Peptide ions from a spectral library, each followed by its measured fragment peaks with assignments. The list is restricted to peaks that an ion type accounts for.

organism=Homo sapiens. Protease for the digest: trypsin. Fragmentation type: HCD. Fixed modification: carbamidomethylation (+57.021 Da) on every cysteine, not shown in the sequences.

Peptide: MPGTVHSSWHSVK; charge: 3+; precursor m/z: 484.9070
104.053 | 100 Imm-M
110.072 | 66 Imm-H
129.102 | 72 y1-H2O
130.087 | 35 y1-NH3
147.113 | 52 y1
246.181 | 10 y2
256.129 | 19 int(PGT)
333.213 | 21 y3
441.227 | 20 y12+++
441.561 | 21 y12+++ iso1
470.277 | 10 y4
475.234 | 10 y8-H2O++
492.259 | 12 int(PGTVH)
603.806 | 15 y11-H2O++
612.810 | 25 y11++
652.329 | 15 y12-H2O++
656.346 | 15 y5
661.337 | 42 y12++
743.384 | 14 y6
830.417 | 35 y7
967.474 | 30 y8
Conf.: 99%

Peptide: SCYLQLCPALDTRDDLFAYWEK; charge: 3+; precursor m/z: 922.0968
101.071 | 7 Imm-Q
120.081 | 13 Imm-F
129.102 | 12 y1-H2O
130.086 | 10 y1-NH3
133.043 | 9 Imm-C(cam)
136.075 | 80 Imm-Y
147.113 | 17 y1
159.091 | 22 Imm-W
220.075 | 12 a2
242.149 | 15 int(LQ)
248.069 | 100 b2
249.160 | 12 int(YL-CO)
258.145 | 15 y2-H2O
274.122 | 7 int(LC)
276.156 | 15 y2
277.155 | 10 int(YL)
296.105 | 6 int(CY-CO)
316.130 | 8 int(WE)
324.101 | 6 int(CY)
397.207 | 8 int(PALD)
402.179 | 7 int(QLC)
405.214 | 14 int(YLQ)
411.133 | 70 b3
437.187 | 5 int(CYL)
462.234 | 34 y3
496.223 | 6 a4
524.216 | 15 b4
625.296 | 17 y4
652.273 | 6 b5
696.332 | 12 y5
722.346 | 14 y11++
765.360 | 7 b6
779.860 | 6 y12++
920.448 | 41 y15++
956.484 | 8 y7
991.949 | 6 y16-NH3++
1000.465 | 41 y16++
1057.007 | 33 y17++
1112.025 | 6 y18-H2O++
1112.524 | 27 y18-NH3++
1121.033 | 16 y18++
1121.535 | 29 y18++ iso1
1177.580 | 16 y19++
1443.697 | 7 y11
1444.688 | 8 y11 iso1
1839.879 | 7 y15
Conf.: 99%